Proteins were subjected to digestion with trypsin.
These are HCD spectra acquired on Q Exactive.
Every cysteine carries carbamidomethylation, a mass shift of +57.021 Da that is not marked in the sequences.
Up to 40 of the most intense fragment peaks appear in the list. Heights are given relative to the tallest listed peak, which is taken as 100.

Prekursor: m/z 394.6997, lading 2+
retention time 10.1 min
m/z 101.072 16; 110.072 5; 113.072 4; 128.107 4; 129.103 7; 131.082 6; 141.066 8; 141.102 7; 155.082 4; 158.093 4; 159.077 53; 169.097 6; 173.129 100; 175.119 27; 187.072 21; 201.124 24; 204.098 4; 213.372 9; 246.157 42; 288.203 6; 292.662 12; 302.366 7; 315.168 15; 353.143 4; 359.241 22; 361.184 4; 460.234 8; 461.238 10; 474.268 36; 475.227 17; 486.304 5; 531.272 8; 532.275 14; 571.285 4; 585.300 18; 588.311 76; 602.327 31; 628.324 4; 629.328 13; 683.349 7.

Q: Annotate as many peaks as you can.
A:
m/z 101.072: Q immonium
m/z 158.093: y1-NH3
m/z 159.077: a2
m/z 175.119: y1
m/z 187.072: b2
m/z 288.203: y2
m/z 292.662: y5-H2O 2+
m/z 359.241: y3
m/z 474.268: y4
m/z 585.300: y5-NH3
m/z 602.327: y5

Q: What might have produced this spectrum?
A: DAQDAIR 99%

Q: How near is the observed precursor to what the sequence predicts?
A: The calculated m/z comes out at 394.6985, for an error of +3.1 ppm.

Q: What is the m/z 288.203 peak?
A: Identity of m/z 288.203: y2 - the last 2 residues (IR), charge 1+.

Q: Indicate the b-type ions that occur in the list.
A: b2.

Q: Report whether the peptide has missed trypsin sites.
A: It has none.